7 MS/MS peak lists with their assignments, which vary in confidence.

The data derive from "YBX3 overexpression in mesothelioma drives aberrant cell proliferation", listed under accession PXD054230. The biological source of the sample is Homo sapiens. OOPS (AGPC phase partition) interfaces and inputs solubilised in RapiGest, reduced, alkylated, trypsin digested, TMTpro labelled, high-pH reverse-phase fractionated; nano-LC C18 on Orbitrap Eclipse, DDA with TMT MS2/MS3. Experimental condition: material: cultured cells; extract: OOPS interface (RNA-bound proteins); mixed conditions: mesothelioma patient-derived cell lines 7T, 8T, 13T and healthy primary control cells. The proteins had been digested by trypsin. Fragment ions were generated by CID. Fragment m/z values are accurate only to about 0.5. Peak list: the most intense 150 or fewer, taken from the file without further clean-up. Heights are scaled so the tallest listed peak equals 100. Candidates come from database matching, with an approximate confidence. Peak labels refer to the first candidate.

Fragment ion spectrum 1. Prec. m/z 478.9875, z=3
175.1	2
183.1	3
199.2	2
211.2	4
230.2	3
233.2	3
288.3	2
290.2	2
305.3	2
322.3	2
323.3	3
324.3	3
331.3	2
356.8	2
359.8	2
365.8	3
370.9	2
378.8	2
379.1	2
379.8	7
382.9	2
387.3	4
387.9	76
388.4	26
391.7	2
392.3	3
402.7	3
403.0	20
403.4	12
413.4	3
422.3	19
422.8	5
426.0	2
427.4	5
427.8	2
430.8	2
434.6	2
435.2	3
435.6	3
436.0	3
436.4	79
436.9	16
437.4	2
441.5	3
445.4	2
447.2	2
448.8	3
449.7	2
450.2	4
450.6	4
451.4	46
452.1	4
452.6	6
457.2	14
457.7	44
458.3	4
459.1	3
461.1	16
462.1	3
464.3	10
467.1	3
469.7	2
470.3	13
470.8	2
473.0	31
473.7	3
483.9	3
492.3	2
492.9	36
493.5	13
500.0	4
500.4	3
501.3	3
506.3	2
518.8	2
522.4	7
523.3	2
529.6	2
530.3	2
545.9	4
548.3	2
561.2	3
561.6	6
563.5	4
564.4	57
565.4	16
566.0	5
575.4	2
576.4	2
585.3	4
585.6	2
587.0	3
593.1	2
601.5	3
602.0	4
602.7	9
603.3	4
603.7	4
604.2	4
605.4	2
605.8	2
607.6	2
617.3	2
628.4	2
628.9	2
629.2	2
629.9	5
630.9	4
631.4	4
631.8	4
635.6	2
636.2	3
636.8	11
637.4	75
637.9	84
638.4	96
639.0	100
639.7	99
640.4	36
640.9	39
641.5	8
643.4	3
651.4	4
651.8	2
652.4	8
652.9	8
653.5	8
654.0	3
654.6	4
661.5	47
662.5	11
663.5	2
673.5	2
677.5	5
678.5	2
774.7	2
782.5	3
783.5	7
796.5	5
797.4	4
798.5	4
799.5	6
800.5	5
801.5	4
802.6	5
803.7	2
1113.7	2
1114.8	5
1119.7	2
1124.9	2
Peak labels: 387.9 y4++ | 436.4 b6++ | 451.4 y1 | 473.0 prec-H2O+++ | 492.9 b7++ | 564.4 y2 | 565.4 y2 13C | 661.5 b4 | 662.5 b4 13C | 677.5 y3 | 678.5 y3 13C | 774.7 y4
Leading candidate: (tmtpro)-TALAPLLK(tmtpro), 20%; K(tmtpro)MPLPLK(tmtpro), 10%
More than one peptide fits the precursor and some of the fragments.

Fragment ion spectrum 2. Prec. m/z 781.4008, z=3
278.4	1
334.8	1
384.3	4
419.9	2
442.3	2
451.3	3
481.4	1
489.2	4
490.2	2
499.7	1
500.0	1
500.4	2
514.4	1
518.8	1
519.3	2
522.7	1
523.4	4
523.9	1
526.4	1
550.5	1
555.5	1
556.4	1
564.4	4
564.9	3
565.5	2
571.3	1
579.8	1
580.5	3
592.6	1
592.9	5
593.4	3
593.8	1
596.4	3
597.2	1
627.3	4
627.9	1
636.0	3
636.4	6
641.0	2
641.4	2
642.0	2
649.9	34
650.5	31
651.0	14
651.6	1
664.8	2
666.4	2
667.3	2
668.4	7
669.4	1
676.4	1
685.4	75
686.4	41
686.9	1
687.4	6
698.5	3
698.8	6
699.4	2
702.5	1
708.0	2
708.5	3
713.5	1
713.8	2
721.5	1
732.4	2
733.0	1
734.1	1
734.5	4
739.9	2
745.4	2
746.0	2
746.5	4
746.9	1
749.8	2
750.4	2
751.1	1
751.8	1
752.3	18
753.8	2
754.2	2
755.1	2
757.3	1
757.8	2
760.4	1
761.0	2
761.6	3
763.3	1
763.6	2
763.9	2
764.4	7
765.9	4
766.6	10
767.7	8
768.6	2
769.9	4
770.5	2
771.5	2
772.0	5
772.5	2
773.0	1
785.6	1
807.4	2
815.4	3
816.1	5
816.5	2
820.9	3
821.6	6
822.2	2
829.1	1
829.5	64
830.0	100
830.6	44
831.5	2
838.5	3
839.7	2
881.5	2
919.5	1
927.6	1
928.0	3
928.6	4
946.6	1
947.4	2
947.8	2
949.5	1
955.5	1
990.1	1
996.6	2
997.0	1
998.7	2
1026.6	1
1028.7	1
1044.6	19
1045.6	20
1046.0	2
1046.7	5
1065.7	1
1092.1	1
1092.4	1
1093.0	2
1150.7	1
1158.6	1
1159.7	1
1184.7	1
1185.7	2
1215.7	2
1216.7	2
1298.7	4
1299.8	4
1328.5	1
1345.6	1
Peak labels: 489.2 y4 | 649.9 b9++ | 667.3 y6-H2O | 668.4 b3 | 669.4 b3 13C | 685.4 y6 | 686.4 y6 13C | 698.5 b10++ | 766.6 y7-H2O | 829.5 b12++ | 1044.6 y9 | 1215.7 y11 | 1298.7 b9
Leading candidate: (tmtpro)-HIIVAC(cam)EGNPYVPVHFDA, 99%

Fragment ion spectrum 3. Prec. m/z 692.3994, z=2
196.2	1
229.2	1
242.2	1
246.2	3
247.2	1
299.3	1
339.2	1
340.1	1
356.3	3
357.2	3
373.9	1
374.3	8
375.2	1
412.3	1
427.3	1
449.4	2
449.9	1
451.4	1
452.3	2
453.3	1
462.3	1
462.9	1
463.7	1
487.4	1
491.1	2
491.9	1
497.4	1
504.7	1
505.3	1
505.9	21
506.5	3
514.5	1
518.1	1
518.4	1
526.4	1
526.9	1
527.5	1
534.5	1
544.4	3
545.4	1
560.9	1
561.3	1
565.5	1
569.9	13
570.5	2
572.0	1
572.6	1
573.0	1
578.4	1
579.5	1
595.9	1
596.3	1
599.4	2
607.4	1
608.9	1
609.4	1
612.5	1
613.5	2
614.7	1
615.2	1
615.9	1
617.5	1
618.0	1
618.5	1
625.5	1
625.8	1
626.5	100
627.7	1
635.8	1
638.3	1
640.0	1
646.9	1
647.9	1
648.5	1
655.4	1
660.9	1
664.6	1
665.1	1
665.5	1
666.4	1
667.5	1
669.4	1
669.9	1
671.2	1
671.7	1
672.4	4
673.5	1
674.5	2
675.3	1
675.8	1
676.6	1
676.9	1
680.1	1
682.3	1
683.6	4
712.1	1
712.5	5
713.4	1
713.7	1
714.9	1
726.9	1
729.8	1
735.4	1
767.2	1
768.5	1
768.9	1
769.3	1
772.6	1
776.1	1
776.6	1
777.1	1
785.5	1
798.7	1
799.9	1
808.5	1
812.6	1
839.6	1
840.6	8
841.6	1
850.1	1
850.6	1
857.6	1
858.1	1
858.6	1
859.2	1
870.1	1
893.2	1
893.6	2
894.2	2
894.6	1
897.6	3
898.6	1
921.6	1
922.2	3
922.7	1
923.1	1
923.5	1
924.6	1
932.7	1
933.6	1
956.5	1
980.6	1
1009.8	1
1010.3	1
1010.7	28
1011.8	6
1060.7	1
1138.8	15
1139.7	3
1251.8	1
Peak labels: 246.2 y2 | 356.3 y3-H2O | 374.3 y3 | 375.2 y3 13C | 452.3 b1 | 453.3 b1 13C | 544.4 y5 | 545.4 y5 13C | 672.4 y6 | 673.5 y6 13C | 683.6 prec-H2O++ | 712.5 b3 | 713.4 b3 13C | 840.6 b4 | 841.6 b4 13C | 897.6 b5 | 898.6 b5 13C | 1010.7 b6 | 1011.8 b6 13C | 1138.8 b7 | 1139.7 b7 13C
Leading candidate: (tmtpro)-FFLQGIQLN, 99%

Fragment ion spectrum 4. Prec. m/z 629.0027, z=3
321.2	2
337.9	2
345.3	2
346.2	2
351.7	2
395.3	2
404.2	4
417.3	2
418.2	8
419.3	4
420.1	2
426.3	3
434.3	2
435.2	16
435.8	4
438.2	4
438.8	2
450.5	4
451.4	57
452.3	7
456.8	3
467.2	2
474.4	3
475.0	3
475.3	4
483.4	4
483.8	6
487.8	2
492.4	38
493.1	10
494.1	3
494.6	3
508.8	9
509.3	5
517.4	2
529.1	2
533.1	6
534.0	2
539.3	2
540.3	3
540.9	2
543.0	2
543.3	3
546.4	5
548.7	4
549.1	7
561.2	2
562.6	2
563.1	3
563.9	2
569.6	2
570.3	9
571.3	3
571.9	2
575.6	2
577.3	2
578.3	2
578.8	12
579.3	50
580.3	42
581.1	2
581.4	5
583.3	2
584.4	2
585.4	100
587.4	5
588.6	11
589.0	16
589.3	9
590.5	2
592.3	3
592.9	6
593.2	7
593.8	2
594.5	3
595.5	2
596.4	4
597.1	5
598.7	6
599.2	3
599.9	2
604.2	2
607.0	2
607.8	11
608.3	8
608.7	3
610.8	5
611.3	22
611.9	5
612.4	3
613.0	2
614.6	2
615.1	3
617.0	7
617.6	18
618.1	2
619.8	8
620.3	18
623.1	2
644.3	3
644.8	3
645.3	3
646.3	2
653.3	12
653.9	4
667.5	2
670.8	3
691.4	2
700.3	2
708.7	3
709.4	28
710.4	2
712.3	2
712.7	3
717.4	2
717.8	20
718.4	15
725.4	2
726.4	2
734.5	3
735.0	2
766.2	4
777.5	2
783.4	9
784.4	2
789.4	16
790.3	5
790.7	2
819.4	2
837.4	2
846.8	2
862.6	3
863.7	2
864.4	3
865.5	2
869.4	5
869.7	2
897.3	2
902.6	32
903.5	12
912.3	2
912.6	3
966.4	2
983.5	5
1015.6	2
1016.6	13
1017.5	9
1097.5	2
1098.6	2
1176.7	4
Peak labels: 418.2 b1 | 435.2 y4++ | 451.4 y1 | 452.3 y1 13C | 492.4 y5++ | 508.8 b7++ | 546.4 b2 | 589.0 b8++ | 653.3 b9++ | 709.4 y3 | 710.4 y3 13C | 717.8 b10++ | 718.4 b4 | 789.4 b5 | 790.3 b5 13C | 869.4 y4 | 902.6 b6 | 903.5 b6 13C | 983.5 y5 | 1016.6 b7 | 1017.5 b7 13C
Leading candidate: (tmtpro)-IQN(deam)GALNC(cam)EEK(tmtpro), 99%

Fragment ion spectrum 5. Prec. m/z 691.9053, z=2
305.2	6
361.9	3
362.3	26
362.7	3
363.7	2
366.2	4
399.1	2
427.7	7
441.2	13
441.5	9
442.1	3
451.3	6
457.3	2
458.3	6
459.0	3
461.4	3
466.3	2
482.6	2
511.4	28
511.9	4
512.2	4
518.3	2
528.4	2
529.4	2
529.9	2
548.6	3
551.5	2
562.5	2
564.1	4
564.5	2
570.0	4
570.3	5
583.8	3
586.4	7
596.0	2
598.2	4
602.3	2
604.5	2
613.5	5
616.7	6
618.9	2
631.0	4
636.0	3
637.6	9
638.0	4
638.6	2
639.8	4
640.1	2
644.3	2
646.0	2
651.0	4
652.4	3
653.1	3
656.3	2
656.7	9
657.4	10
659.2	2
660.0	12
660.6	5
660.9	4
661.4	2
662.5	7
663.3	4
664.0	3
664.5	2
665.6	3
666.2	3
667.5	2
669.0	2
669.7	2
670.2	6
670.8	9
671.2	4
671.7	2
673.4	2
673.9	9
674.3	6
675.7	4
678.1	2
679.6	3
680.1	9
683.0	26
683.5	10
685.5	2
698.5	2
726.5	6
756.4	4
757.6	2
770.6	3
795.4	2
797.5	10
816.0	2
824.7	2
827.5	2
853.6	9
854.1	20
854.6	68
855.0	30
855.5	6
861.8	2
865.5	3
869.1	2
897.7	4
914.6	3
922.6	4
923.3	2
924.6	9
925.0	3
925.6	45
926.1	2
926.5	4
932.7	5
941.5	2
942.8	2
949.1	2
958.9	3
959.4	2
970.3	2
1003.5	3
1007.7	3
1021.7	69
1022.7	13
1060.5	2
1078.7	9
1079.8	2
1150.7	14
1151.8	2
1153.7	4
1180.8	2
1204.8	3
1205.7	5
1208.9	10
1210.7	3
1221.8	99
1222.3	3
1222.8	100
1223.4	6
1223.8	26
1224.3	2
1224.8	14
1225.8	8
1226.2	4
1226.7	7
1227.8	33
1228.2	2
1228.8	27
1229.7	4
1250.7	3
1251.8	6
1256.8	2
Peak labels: 362.3 b1 | 441.2 b2-H2O or y4-NH3 | 458.3 y4 | 511.4 y11++ or y5-H2O | 529.4 y5 | 586.4 y6 | 613.5 b4 | 657.4 y7 | 683.0 prec-H2O++ | 698.5 a5 | 726.5 b5 | 770.6 y8 | 797.5 b6 | 854.6 b7 | 924.6 y10 | 925.6 b8 | 1021.7 y11 | 1022.7 y11 13C | 1208.9 b11
Leading candidate: (tmtpro)-GPPGLAGAP(ox)GLR, 65%

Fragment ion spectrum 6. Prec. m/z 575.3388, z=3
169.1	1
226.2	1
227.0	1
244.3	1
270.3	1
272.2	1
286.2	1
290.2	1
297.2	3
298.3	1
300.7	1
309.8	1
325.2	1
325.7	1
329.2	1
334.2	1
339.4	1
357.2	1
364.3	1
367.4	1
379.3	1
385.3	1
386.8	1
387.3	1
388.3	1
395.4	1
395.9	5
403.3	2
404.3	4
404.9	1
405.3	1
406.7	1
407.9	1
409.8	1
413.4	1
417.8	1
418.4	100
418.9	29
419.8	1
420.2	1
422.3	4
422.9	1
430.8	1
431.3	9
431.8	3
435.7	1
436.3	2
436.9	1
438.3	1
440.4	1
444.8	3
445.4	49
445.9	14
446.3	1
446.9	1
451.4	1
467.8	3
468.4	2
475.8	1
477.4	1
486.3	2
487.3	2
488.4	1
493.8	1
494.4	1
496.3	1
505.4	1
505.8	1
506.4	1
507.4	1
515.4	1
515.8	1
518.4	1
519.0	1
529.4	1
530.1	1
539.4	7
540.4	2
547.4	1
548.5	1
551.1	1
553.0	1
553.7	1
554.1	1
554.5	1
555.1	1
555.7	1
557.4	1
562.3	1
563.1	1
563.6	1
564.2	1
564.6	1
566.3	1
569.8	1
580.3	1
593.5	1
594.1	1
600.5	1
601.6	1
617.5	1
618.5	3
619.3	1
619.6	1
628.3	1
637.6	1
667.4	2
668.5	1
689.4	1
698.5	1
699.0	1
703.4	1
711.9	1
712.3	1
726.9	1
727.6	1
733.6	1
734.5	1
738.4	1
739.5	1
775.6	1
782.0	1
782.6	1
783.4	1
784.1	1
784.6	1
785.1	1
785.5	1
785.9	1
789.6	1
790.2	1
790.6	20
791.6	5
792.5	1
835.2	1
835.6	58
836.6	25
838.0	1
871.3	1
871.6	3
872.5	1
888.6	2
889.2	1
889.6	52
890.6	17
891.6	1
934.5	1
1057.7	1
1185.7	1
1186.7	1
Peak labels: 395.9 b5++ | 404.3 b1 | 418.4 y8++ | 445.4 b6++ | 467.8 y9++ | 539.4 y5 | 540.4 y5 13C | 618.5 b3 | 790.6 b5 | 791.6 b5 13C | 835.6 y8 | 836.6 y8 13C | 871.6 b6-H2O | 872.5 b6-H2O 13C | 889.6 b6 | 890.6 b6 13C
Leading candidate: (tmtpro)-VTLN(deam)GVPAQPLGPR, 95%

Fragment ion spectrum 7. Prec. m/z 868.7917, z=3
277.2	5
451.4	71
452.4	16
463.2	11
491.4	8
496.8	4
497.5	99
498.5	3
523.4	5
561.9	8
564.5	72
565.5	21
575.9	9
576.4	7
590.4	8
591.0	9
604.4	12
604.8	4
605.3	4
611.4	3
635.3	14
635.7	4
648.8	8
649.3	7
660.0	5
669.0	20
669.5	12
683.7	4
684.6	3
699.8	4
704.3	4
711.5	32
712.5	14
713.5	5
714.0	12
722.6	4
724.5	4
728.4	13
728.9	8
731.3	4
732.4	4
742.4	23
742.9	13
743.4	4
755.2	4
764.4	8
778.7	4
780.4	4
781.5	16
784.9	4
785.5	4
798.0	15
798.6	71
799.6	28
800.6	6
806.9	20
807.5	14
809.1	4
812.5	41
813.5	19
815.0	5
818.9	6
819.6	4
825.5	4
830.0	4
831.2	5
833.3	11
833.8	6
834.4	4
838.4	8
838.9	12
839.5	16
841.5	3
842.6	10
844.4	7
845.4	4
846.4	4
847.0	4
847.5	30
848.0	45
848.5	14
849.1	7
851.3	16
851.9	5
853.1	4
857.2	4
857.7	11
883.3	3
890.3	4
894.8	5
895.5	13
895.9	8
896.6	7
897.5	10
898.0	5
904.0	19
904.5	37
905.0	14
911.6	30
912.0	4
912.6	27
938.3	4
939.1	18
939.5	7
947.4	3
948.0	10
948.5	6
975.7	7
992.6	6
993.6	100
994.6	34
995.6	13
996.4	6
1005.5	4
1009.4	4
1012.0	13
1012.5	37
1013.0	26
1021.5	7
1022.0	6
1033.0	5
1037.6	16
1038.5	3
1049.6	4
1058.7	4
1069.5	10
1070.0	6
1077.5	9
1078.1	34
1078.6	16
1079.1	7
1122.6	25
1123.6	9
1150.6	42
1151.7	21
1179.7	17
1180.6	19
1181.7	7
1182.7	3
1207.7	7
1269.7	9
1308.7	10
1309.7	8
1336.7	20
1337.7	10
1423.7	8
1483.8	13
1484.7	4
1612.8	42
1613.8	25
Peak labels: 451.4 y1 | 452.4 y1 13C | 523.4 b2 | 564.5 y2 | 565.5 y2 13C | 711.5 y3 | 781.5 y4-NH3 | 798.0 b12++ | 798.6 y4 | 799.6 y4 13C | 812.5 b4 | 813.5 b4 13C | 847.5 b13++ | 904.0 b14++ | 911.6 y5 | 948.5 b6-H2O | 1012.0 b16-H2O++ | 1077.5 b17++ | 1179.7 b8 | 1308.7 b9 | 1309.7 b9 13C | 1423.7 b10
Leading candidate: (tmtpro)-AFC(cam)EPGNVEN(deam)NGVLSFIK(tmtpro), 80%; (tmtpro)-AFC(cam)EPGNVENN(deam)GVLSFIK(tmtpro), 10%; (tmtpro)-AFC(cam)EPGN(deam)VENNGVLSFIK(tmtpro), 5%
The doubt is over which residue is modified.